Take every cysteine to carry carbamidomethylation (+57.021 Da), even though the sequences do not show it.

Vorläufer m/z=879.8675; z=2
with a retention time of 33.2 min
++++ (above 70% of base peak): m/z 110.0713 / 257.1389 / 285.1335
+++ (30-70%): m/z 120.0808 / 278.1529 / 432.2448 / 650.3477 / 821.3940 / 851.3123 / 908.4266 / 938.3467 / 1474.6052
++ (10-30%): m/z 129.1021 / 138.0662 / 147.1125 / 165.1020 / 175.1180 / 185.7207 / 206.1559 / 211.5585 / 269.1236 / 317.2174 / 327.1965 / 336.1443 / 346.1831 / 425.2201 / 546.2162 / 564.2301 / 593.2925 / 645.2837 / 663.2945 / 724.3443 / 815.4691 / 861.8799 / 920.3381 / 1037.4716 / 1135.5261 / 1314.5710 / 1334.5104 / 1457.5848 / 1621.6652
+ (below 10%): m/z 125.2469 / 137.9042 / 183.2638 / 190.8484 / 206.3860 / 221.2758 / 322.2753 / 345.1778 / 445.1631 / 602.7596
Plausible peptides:
1) HFCNYESPNGQFMK (90%)
Calculated monoisotopic mass: 1757.7290 Da
Intensity explained: 63%
Bond coverage: 10 of 13
Source protein: Antimicrobial peptide aurelin-like (LOC116289367, A0A6P8HHT0)
Location: 39-52
Precursor neutral mass: 1757.720 Da
Peak assignments: y1 (147.1125), y2 (278.1529), y3 (425.2201), y6 (724.3443), y7 (821.3940), y8 (908.4266), y9 (1037.4716), y11 (1314.5710), y12 (1474.6052), y13 (1621.6652), b2 (285.1335), b3 (445.1631), b6 (851.3123), b7 (938.3467), b11 (1334.5104), y1-H2O (129.1021), y12-NH3 (1457.5848), b7-H2O (920.3381), a2 (257.1389), PNG internal (269.1236), imm(H) (110.0713), imm(F) (120.0808)

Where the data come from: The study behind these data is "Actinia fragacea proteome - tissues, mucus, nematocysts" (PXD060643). Source organism: Actinia fragacea. The sample: material: nematocysts; extract: SDT buffer protein extract, trypsin digest. The protease used was trypsin. The instrument was Q Exactive HF.